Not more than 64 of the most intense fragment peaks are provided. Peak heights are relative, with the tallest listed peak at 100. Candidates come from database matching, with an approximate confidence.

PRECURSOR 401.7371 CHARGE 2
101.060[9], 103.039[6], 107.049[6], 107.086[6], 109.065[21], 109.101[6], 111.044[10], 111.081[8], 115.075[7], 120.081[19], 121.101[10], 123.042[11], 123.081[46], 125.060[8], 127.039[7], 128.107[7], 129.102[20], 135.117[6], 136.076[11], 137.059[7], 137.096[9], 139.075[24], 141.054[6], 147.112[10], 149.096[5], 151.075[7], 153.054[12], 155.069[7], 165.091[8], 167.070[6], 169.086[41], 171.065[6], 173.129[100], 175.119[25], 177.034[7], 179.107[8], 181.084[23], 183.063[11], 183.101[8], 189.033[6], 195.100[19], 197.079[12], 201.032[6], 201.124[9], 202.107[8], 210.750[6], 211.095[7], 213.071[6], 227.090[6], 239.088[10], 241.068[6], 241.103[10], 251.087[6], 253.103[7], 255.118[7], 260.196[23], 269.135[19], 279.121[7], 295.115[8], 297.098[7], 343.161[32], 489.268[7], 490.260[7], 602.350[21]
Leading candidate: SLLNDLK, likely, 80%
Precursor neutral mass: 801.460 Da
Peak annotations:
129.102  y1-H2O+
147.112  y1+
173.129  a2+
201.124  b2+
260.196  y2+
343.161  internal LND
489.268  y4+
602.350  y5+

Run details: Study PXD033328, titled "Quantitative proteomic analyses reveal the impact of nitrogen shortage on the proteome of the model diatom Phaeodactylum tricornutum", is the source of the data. The specimen is from Phaeodactylum tricornutum. Experimental condition: strain: Pt1 CCMP2561; material: cells; time: 7 days. Cleavage enzyme: trypsin. Note that the data were acquired on Q Exactive HF with HCD fragmentation.